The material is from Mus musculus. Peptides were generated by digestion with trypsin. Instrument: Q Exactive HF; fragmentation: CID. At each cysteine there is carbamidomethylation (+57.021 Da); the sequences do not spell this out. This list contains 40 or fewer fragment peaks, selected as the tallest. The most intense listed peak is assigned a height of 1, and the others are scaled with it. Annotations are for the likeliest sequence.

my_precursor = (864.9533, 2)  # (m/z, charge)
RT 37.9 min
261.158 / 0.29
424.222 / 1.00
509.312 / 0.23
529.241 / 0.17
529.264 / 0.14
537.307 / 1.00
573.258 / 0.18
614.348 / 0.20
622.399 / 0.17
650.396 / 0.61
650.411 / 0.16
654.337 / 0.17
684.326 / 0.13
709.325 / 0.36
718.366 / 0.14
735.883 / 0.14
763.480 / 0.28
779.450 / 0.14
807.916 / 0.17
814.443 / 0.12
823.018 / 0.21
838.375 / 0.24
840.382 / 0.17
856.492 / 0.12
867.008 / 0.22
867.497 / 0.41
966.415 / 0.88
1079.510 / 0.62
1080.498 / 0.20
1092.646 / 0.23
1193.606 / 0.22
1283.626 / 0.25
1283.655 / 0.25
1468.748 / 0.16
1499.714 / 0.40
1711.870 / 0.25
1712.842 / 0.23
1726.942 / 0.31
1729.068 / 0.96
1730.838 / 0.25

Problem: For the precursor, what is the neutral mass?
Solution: Subtract 1.00728 from the m/z and multiply the result by 2: 1727.892 Da.

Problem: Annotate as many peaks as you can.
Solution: 709.325 y6 | 838.375 y7 +E | 966.415 y8 +Q | 1079.510 y9 +L | 1468.748 y12 +YLL | 261.158 b2 +IF | 424.222 b3 +Y | 537.307 b4 +L | 650.396 b5 +L | 763.480 b6 +L | 509.312 a4 | 622.399 a5

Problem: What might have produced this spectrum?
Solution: IFYLLLQECSVTDK
Confidence: 99%
Runners-up: none in contention

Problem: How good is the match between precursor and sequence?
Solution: theoretical_mz=864.9475; error=+6.7 ppm.

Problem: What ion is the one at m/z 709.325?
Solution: For m/z 709.325, the assignment is y6: the last 6 residues (CSVTDK), charge 1+.